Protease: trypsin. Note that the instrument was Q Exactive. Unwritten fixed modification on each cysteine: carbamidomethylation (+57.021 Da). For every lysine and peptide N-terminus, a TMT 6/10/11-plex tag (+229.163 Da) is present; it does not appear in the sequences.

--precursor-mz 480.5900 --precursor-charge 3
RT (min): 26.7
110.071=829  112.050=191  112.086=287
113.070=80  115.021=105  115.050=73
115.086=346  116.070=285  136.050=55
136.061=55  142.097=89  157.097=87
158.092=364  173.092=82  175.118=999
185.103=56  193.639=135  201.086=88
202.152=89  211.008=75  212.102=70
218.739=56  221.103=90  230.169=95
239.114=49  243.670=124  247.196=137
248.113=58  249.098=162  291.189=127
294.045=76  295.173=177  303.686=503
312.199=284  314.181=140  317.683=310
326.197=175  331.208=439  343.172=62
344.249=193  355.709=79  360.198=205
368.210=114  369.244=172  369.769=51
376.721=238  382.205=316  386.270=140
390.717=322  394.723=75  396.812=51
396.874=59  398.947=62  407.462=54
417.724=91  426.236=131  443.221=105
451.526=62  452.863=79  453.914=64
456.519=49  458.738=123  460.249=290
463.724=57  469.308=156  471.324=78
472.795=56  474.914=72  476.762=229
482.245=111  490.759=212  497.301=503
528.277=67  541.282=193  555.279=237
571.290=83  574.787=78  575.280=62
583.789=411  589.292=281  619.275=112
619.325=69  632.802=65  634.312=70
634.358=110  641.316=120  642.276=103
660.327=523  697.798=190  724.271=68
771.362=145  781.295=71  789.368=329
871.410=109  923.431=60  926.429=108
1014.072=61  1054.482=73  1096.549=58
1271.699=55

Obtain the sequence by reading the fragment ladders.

The precursor has m/z 480.5900 and charge 3+, which gives a neutral mass of 1438.748 Da.

The y series is read from the C-terminus and starts from water plus a proton (19.018):
y1 175.118: +156.100 = R
y 331.208: +156.090 = perhaps R, or G + V (order unknown)
y 460.249: +129.041 = E
y 589.292: +129.043 = E
y 660.327: +71.035 = A
y 789.368: +129.041 = E
y 926.429: +137.061 = H
y 1054.482: +128.053 = Q
How far from the last y ion to MH+? 385.27 = R with the terminal +229.16

The steps fix RQHEAEE<gap 156.090>R, where a mass stands for residues that they leave open.

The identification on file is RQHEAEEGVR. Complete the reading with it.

The gap of 156.090 is GV, calculated 156.090.
Its calculated mass is 1438.748 Da, and the precursor gives 1438.748.

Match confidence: 99%
Peak labels:
  110.071 H immonium
  112.086 R-NH3 immonium
  157.097 int GV
  158.092 y1-NH3
  173.092 int EA-CO
  175.118 y1
  193.639 b1^2
  201.086 int EA
  230.169 cleaved tag
  314.181 y3-NH3
  317.683 b3-NH3^2
  326.197 b3^2
  331.208 y3
  382.205 b4-NH3^2
  386.270 b1
  390.717 b4^2
  417.724 b5-NH3^2
  426.236 b5^2
  443.221 y4-NH3
  460.249 y4
  474.914 p-NH3^3
  482.245 b6-NH3^2
  490.759 b6^2
  497.301 b2-NH3
  555.279 b7^2
  574.787 b8-H2O^2
  575.280 b8-NH3^2
  583.789 b8^2
  589.292 y5
  634.358 b3-NH3
  660.327 y6
  771.362 y7-H2O
  789.368 y7
  926.429 y8
  1054.482 y9